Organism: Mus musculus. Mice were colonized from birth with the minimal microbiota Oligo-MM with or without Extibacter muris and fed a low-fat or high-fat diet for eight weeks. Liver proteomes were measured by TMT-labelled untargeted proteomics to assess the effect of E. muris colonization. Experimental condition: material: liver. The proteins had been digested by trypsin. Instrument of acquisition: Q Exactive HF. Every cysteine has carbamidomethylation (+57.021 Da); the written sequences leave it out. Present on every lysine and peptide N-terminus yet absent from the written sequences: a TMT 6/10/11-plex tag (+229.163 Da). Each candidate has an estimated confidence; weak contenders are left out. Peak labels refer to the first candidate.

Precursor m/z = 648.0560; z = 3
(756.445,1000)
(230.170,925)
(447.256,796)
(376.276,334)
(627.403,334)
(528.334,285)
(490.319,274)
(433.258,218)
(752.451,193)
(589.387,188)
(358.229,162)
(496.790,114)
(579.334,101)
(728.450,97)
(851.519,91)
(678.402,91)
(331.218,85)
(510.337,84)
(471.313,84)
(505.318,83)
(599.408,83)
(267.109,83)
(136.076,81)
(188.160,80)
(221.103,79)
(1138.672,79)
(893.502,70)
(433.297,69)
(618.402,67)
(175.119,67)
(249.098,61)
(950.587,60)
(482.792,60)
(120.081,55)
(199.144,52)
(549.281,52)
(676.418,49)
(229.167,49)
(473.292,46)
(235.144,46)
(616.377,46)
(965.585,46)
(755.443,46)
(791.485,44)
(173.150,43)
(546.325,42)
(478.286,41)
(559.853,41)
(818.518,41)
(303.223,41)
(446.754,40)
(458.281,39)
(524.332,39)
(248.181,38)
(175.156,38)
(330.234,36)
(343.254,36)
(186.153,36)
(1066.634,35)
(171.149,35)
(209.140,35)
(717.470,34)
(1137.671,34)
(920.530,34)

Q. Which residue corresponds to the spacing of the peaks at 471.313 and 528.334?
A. The step is 57.021; glycine (G) has residue mass 57.021 and matches it.

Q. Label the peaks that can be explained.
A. 136.076 (imm(Y)) | 171.149 (internal VV-CO) | 199.144 (internal VV) | 230.170 (intact tag) | 249.098 (internal EH-H2O) | 267.109 (internal EH) | 330.234 (a1) | 358.229 (b1) | 376.276 (y1) | 447.256 (b6(2+)) | 471.313 (b2) | 473.292 (y2-NH3) | 490.319 (y2) | 496.790 (b7(2+)) | 528.334 (b3) | 546.325 (b8(2+)) | 589.387 (y3) | 599.408 (a4) | 627.403 (b4) | 728.450 (a5) | 752.451 (y4) | 756.445 (b5) | 851.519 (y5) | 893.502 (b6) | 950.587 (y6)

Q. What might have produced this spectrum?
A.
- QIGVEHVVVYVNK, probability 0.99

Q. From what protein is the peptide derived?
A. Elongation factor Tu, mitochondrial (Tufm, Q8BFR5), residues 170 to 182.